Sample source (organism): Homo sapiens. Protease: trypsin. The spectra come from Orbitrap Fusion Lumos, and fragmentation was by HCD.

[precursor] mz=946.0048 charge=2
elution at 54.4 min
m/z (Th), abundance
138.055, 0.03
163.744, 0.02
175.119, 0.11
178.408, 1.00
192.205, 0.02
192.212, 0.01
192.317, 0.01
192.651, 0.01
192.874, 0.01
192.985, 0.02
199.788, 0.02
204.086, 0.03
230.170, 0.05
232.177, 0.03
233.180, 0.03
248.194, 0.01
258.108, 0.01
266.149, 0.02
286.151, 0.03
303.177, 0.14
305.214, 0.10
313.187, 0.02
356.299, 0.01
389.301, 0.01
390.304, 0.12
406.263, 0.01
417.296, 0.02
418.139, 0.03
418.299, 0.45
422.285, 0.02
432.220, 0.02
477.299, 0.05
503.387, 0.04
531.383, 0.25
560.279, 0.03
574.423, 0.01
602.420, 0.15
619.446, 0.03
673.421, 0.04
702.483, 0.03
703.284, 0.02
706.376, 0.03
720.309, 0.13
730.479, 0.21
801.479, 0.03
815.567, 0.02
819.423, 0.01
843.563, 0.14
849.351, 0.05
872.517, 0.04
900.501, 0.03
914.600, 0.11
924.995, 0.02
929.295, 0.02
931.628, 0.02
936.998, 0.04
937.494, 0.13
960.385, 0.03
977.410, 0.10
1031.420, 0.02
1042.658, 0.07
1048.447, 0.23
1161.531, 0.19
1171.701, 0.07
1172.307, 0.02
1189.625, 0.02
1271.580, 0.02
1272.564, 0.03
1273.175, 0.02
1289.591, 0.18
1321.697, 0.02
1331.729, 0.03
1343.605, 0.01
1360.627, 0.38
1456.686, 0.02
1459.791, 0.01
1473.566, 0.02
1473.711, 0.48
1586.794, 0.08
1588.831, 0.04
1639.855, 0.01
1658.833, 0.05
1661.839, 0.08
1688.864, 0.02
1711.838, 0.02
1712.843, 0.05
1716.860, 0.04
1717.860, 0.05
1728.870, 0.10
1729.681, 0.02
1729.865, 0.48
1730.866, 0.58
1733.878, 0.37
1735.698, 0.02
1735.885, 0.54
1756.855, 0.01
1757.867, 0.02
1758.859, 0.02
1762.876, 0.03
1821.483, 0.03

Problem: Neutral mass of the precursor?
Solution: Using (m/z − 1.00728) × 2, the mass is 1889.995 Da.

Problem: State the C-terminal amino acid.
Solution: R = arginine.

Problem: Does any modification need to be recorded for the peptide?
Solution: Yes; a TMTpro tag on the N-terminus and carbamidomethylation on C9.

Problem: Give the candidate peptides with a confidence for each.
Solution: [TMTpro]-LLAQLAQEC[Carbamidomethyl]QEQR
Confidence in the match: 99%
Alternative assignments: none close

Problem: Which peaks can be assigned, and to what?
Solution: 1473.71 y12, 418.30 b1, 1360.63 y11, 531.38 b2, 1048.45 y8, 730.48 b4, 1161.53 y9, 1289.59 y10, 602.42 b3, 843.56 b5, 303.18 y2, 720.31 y5, 937.49 prec-17^2, 390.30 a1, 914.60 b6, 175.12 y1, 305.21 whole tag, 977.41 y7, 1042.66 b7, 1171.70 b8, 849.35 y6, 1588.83 b11, 503.39 a2, 937.00 prec-18^2, 560.28 y4, 1272.56 y10-17, 286.15 y2-17, 418.14 int(QEC[Carbamidomethyl]), 960.39 y7-17, 702.48 a4, 1331.73 b9, 815.57 a5, 703.28 y5-17, 313.19 int(LAQ), 432.22 y3, 1271.58 y10-18, 1456.69 y12-17, 1031.42 y8-17, 574.42 a3, 1459.79 b10, 1343.61 y11-17, 258.11 int(QE)

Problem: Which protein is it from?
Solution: 1-phosphatidylinositol 4,5-bisphosphate phosphodiesterase beta-3 (PLCB3, Q01970), residues 1168 to 1180.

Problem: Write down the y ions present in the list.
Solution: y1, y2, y3, y4, y5, y6, y7, y8, y9, y10, y11 and y12.

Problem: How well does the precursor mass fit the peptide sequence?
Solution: m/z calculated: 946.0050. Resulting error: -0.2 ppm.